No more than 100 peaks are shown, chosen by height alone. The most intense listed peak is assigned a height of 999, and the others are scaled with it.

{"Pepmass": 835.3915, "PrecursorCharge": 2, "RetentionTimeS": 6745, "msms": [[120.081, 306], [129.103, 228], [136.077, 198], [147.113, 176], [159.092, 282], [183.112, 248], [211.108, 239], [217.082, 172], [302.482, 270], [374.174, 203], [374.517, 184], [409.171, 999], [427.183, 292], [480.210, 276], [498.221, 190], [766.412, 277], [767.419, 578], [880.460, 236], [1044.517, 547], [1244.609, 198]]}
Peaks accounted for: 147.113 [y1], 766.412 [y6], 880.460 [y7], 211.108 [b2], 427.183 [b4], 498.221 [b5], 129.103 [y1-H2O], 409.171 [b4-H2O], 480.210 [b5-H2O], 183.112 [a2], 217.082 [int. DT], 374.174 [int. PFE], 120.081 [F immonium], 136.077 [Y immonium]
Rank 1: (-17.03)-QVDTAEYNPFEFVK
Estimated confidence: 0.90
Modified residues: cyclisation to pyroglutamate on the N-terminus; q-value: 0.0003; Observed mass: 1668.768 Da; Order not shown by the fragments: Q1-V2, D3-T4, E6-Y7, P9-V13

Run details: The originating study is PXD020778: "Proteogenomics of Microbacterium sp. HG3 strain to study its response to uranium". Sample origin: Microbacterium sp. Conditions of this sample: strain: HG3. Digestion enzyme: trypsin. MS/MS acquired on Q Exactive HF.